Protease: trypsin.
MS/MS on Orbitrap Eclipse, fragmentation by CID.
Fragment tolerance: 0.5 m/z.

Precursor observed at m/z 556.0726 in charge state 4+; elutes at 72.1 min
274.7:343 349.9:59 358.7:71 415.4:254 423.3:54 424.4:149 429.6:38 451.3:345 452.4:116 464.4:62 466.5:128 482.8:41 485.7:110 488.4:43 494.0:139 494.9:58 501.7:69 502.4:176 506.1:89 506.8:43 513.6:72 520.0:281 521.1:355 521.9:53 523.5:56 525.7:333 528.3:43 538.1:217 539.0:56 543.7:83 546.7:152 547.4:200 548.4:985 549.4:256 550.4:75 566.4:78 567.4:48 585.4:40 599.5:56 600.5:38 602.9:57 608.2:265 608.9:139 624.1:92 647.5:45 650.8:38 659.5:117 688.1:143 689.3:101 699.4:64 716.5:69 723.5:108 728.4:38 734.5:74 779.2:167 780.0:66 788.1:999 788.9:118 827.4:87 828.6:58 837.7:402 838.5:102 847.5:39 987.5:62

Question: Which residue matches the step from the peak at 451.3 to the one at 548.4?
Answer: Gap of 97.1 observed, consistent with residue mass 97.1 for proline (P).

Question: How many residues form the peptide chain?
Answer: 15 amino acid residues.

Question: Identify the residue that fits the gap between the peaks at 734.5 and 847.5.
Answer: Subtraction gives 113.0, which matches the residue mass of leucine or isoleucine (L/I) (113.1).

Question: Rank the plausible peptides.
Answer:
1. [TMTpro]-GLATSLQNDLQEVPK[TMTpro] 99%

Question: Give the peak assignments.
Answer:
  788.1 y11(2+) or b12(2+)
  548.4 y2
  837.7 b13(2+)
  451.3 y1
  274.7 y2(2+)
  549.4 y2 iso1
  779.2 b12-18(2+) or y11-18(2+)
  424.4 b6(2+)
  688.1 y9(2+)
  659.5 b10(2+)
  452.4 y1 iso1
  723.5 b11(2+)
  624.1 y8(2+)
  734.5 b5
  716.5 b5-18
  602.9 b9(2+)
  528.3 b3-18
  488.4 b7(2+)
  847.5 b6

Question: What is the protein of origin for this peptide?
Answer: Spartin (SPART, Q8N0X7), residues 98 to 112.

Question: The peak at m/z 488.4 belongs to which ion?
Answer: m/z 488.4 is assigned as b7(2+), that is, the first 7 residues (GLATSLQ), charge 2+.

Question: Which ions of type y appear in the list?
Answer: y1, y2, y8 and y9.

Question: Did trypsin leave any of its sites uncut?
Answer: None.